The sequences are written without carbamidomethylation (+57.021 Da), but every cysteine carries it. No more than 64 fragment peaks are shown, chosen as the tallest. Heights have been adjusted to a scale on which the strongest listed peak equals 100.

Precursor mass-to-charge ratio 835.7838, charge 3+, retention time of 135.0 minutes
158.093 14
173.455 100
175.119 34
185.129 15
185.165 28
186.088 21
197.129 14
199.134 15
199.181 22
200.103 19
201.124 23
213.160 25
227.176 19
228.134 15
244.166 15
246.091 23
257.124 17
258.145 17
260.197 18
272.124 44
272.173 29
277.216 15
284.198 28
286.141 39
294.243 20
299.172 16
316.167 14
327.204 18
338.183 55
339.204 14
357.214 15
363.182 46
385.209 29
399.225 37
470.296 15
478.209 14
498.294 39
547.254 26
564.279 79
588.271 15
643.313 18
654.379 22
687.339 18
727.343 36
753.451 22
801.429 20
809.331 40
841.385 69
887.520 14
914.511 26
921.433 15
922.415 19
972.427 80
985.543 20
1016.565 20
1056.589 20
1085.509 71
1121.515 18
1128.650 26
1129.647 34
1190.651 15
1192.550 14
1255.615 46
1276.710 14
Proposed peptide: VDGLLVGVIANAQGLLMNYPEYR [0.90]
Modifications: none; Formula: C113H181N29O33S; Share of listed intensity explained: 48%; Backbone bonds with an ion: 13 of 22; Protein match: Glutaconyl-CoA decarboxylase subunit alpha (gcdA, D5RC23); Neutral mass: 2504.330 Da; Order taken from the database: V1-G3, V6-G7, I9-Q13, G14-L15, P20-E21
Assigned peaks: y7+ at 972.43, y4+ at 564.28, y8+ at 1085.51, y6+ at 841.39, y2+ at 338.18, y10+ at 1255.62, b3+ at 272.12, b5+ at 498.29, DGL internal at 286.14, DGLL internal at 399.23, y5+ at 727.34, y1+ at 175.12, b4+ at 385.21, GLL internal at 284.20, y4-NH3+ at 547.25, b8+ at 753.45, b7+ at 654.38, ANA internal at 257.12, IAN internal at 299.17, a5+ at 470.30, a4+ at 357.21, y7-NH3++ at 478.21, y1-NH3+ at 158.09

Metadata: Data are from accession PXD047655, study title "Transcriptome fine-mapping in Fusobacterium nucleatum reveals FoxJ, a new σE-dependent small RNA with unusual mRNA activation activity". In terms of species, the sample is from Fusobacterium nucleatum subsp. nucleatum ATCC 23726. Recorded for this sample: strain: ATCC 23726; material: cells; genome: NZ_CP028109.1. Enzymatic digestion was performed using trypsin. Instrument = Orbitrap Fusion; fragmentation = HCD.